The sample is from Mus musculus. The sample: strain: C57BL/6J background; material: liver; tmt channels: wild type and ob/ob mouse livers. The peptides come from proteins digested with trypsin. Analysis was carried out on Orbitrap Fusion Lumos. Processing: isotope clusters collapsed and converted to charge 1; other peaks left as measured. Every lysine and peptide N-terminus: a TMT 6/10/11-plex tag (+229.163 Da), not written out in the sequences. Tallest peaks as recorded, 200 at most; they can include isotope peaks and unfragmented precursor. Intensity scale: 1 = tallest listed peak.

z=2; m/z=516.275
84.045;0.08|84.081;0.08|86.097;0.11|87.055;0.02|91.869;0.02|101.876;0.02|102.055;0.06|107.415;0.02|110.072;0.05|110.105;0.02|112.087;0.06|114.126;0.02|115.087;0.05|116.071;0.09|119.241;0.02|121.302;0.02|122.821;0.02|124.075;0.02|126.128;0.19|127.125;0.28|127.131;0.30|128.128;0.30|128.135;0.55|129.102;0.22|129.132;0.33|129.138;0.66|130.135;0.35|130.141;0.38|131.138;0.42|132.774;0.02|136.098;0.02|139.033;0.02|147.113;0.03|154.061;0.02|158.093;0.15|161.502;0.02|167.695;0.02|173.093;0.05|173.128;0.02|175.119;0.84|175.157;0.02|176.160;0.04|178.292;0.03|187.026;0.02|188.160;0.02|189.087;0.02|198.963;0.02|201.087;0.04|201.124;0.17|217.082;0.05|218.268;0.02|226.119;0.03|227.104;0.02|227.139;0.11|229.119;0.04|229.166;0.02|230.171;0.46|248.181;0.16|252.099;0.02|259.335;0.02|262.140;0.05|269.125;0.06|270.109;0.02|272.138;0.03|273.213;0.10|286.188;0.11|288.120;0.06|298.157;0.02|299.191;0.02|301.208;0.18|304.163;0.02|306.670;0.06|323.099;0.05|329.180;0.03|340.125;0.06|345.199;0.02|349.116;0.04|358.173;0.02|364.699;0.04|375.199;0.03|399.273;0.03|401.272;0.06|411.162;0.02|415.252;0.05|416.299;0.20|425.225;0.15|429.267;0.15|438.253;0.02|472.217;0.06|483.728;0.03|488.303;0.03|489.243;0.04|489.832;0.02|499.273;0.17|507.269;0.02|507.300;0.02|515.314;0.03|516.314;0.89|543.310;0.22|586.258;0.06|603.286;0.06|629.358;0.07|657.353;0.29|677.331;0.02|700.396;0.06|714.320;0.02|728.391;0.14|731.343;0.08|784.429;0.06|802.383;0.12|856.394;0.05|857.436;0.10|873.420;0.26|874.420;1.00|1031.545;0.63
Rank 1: AQNNAER (0.98)
PTMs: only the fixed ones; Intensity explained: 58%; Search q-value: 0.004; Protein's organism: Mus musculus; Observed mass: 1030.535 Da; Stretches of unproven order: none
Fragment assignments:
mz,ion
84.045,Imm-E-H2O
87.055,Imm-N
102.055,Imm-E
112.087,Imm-R-NH3
126.128,tag reporter
127.125,tag reporter
127.131,tag reporter
128.128,tag reporter
128.135,tag reporter
129.132,tag reporter
129.138,tag reporter
130.135,tag reporter
130.141,tag reporter
131.138,tag reporter
158.093,y1-NH3
175.119,y1
230.171,intact tag
273.213,a1
301.208,b1
304.163,y2
358.173,y3-NH3
375.199,y3
401.272,a2
429.267,b2
472.217,y4-NH3
489.243,y4
507.269,precursor-H2O++
543.310,b3
586.258,y5-NH3
603.286,y5
629.358,a4
657.353,b4
700.396,a5
714.320,y6-NH3
728.391,b5
731.343,y6
857.436,b6
1031.545,precursor